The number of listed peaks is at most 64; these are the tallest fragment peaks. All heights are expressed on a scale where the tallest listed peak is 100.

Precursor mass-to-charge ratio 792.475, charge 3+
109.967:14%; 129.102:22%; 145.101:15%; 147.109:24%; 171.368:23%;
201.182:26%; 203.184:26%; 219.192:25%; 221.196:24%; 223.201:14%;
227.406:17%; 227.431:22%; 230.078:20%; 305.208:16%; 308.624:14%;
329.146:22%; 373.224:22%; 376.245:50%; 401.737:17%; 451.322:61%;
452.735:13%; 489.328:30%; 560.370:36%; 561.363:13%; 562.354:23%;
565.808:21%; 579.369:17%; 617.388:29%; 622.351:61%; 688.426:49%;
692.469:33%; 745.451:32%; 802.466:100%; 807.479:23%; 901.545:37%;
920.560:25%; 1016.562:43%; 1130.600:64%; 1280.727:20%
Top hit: (+304.21)-ALAGAGGVDNLLVLDLQK(+304.21)
Confidence: very high, 99%
PTMs: an iTRAQ 8-plex tag on the N-terminus and an iTRAQ 8-plex tag on K18
Calculated monoisotopic mass: 2374.4045 Da
Explained intensity: 60%
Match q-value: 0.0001
Precursor neutral mass: 2374.403 Da
Fragment assignments: 305.21 tag ion, 376.25 b1, 451.32 y1, 489.33 b2, 560.37 b3, 561.36 y2-H2O, 562.35 y2-NH3, 579.37 y2, 617.39 b4, 688.43 b5, 692.47 y3, 745.45 b6, 802.47 b7, 807.48 y4, 901.55 b8, 920.56 y5, 1016.56 b9, 1130.60 b10

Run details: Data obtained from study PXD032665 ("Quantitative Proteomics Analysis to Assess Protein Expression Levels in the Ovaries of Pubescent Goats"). Organism of origin: Capra hircus. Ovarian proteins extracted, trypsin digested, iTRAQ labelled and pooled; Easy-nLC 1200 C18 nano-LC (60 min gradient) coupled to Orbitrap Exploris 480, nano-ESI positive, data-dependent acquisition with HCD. The sample: strain: Anhui white goat; material: ovary; itraq mix: prepubertal and pubertal ovaries. Digest: trypsin.